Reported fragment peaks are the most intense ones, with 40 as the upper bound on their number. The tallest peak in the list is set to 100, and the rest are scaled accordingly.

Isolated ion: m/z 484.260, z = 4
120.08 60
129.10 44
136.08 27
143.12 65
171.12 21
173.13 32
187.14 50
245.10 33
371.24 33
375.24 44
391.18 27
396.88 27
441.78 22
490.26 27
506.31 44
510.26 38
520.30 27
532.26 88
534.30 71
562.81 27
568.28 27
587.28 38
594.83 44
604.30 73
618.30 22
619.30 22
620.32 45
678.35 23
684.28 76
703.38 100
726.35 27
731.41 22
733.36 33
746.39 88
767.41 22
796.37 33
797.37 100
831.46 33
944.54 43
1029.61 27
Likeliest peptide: TIRYPDPM[+15.9949]IKVNDTVR
Match confidence: near certain, 99%
Mods: oxidation on M8
Theoretical neutral mass: 1933.0091 Da
Bonds covered: 9 of 15
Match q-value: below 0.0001
Neutral mass: 1933.011 Da
Residues the ladder does not order: T1-R3, P5-D6, P7-M8, T14-R16
Fragment ions: 136.08 -> imm(Y), 371.24 -> b3+, 375.24 -> y3+, 396.88 -> y10+++, 490.26 -> y4+, 506.31 -> a4+, 534.30 -> b4+, 587.28 -> y5-NH3+, 594.83 -> y10++, 604.30 -> y5+, 703.38 -> y6+, 746.39 -> b6+, 831.46 -> y7+, 944.54 -> y8+

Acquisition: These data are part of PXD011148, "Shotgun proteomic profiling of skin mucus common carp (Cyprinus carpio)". The analysed material came from Cyprinus carpio. Experimental condition: material: skin mucus; treatment: Ichthyophthirius multifiliis exposure by cohabitation; time: 9 days post-exposure; group: exposed 9 days. Proteolysis was carried out with trypsin. Measurements were performed with TripleTOF 5600 as the instrument.